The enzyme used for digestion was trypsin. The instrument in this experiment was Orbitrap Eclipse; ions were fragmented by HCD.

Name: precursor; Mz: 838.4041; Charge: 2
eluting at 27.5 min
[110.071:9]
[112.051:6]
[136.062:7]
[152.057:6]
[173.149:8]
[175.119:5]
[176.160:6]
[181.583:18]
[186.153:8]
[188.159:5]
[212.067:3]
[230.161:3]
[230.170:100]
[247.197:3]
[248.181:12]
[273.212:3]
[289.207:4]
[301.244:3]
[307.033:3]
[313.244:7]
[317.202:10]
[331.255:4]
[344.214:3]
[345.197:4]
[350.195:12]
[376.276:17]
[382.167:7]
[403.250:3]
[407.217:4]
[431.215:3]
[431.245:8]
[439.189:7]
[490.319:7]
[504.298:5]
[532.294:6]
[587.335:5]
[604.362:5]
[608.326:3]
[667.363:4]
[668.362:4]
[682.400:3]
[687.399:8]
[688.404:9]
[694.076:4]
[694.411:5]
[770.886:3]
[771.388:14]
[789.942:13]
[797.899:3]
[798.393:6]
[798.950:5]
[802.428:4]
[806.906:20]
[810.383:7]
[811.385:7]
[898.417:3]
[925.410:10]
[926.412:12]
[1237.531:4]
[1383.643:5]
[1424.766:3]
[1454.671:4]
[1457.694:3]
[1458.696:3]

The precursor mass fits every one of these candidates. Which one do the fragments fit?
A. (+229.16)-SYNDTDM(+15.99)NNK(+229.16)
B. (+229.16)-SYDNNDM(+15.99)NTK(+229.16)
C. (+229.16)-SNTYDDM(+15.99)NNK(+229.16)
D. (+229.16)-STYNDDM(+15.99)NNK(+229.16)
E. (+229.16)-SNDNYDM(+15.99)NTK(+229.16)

Choose C, (+229.16)-SNTYDDM(+15.99)NNK(+229.16). Totals of matched b and y ions: 6 for A, 2 for B, 8 for C, 6 for D and 3 for E.

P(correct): 0.99
Annotated peaks:
mz,ion
376.276,y1
490.319,y2
604.362,y3
317.202,b1
431.245,b2
532.294,b3
810.383,b5
925.410,b6
587.335,y3-NH3
687.399,y4-CH4SO
802.428,y5-CH4SO
289.207,a1
403.250,a2
504.298,a3
230.170,intact tag